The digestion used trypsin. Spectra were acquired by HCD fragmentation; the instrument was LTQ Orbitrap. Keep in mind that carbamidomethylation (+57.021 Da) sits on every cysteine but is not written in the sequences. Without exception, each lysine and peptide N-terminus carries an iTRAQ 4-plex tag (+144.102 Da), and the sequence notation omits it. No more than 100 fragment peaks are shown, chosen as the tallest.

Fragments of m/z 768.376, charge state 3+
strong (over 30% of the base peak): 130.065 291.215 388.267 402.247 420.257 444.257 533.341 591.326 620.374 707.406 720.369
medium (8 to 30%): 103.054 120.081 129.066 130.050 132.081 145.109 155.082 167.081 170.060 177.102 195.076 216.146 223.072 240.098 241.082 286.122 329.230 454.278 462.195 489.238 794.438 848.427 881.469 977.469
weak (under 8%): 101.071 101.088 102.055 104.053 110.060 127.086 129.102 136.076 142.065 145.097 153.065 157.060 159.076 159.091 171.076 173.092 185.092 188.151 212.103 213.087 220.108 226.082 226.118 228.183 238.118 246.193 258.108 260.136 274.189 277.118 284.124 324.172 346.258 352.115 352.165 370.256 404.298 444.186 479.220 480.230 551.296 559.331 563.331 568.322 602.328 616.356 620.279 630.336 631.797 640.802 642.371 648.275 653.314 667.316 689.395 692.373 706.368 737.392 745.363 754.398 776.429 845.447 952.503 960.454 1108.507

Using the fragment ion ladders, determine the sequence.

Since the precursor at m/z 768.376 has charge 3+, its neutral mass is 2302.106 Da.

y ladder, starting at 19.018 for water plus a proton, read from the C-terminus:
y1 291.215: +272.197 = K(+144.10)
y2 420.257: +129.042 = E
y3 533.341: +113.084 = L/I
y4 620.374: +87.033 = S
y5 707.406: +87.032 = S
y6 794.438: +87.032 = S
y7 881.469: +87.031 = S
y8 952.503: +71.034 = A
Step from the final y ion to the whole peptide (MH+): 1350.61 = unidentified residues

b series, read from the N-terminus, starting from a proton (1.007):
b1 216.146: +215.139 = A with the terminal +144.10
b2 329.230: +113.084 = L/I
b3 444.257: +115.027 = D
b4 591.326: +147.069 = F
b5 720.369: +129.043 = E
b6 848.427: +128.058 = Q
b7 977.469: +129.042 = E
b8 1108.507: +131.038 = M

b 1108.507 plus y 952.503 differs from the neutral mass plus two protons by 243.11 = a gap consistent with G + W

What the steps support is ALDFEQEM[243.11 Da]ASSSSLEK; they leave the rest open. I and L are not distinguished.

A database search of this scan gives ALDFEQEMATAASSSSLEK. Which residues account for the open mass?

243.11 Da is ATA, whose residues add up to 243.122.
Whole peptide: calculated 2302.124 Da, measured 2302.106.

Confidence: 99%
Peak assignments: [(291.215, "y1"), (420.257, "y2"), (533.341, "y3"), (620.374, "y4"), (707.406, "y5"), (794.438, "y6"), (881.469, "y7"), (952.503, "y8"), (216.146, "b1"), (329.230, "b2"), (444.257, "b3"), (591.326, "b4"), (720.369, "b5"), (848.427, "b6"), (977.469, "b7"), (1108.507, "b8"), (274.189, "y1-NH3"), (402.247, "y2-H2O"), (689.395, "y5-H2O"), (776.429, "y6-H2O"), (188.151, "a1"), (563.331, "a4"), (692.373, "a5"), (145.097, "int. AT-CO"), (155.082, "int. AT-H2O"), (159.076, "int. AS"), (173.092, "int. AT"), (240.098, "int. EQ-H2O"), (258.108, "int. EQ"), (277.118, "int. FE"), (101.071, "Q immonium"), (102.055, "E immonium"), (104.053, "M immonium"), (120.081, "F immonium"), (145.109, "whole tag")]